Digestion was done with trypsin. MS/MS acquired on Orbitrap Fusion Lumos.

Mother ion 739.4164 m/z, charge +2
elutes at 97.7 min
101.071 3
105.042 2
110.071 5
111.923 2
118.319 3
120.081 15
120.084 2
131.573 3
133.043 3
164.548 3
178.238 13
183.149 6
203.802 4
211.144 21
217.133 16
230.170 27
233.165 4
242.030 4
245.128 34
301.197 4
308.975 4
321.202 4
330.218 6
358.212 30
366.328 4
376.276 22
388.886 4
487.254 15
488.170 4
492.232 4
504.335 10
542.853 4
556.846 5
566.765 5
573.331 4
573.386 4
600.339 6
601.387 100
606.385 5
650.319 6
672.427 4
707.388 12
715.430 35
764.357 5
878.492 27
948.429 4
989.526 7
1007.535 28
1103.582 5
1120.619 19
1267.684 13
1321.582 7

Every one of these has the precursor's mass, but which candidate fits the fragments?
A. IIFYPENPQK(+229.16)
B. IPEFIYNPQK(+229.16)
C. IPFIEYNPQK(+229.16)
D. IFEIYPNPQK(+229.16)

Result: C, IPFIEYNPQK(+229.16). b and y ions that find a matching peak: 4 for A, 9 for B, 11 for C and 4 for D.

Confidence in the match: 0.99
Identified fragments:
y(1) 376.276
y(2) 504.335
y(3) 601.387
y(4) 715.430
y(5) 878.492
y(6) 1007.535
y(7) 1120.619
y(8) 1267.684
b(2) 211.144
b(3) 358.212
b(5) 600.339
y(6)-H2O 989.526
a(2) 183.149
a(3) 330.218
PF-CO internal 217.133
PF internal 245.128
PFIE internal 487.254
PFIEY internal 650.319
PFIEYN internal 764.357
Imm-Q 101.071
Imm-F 120.081
whole tag 230.170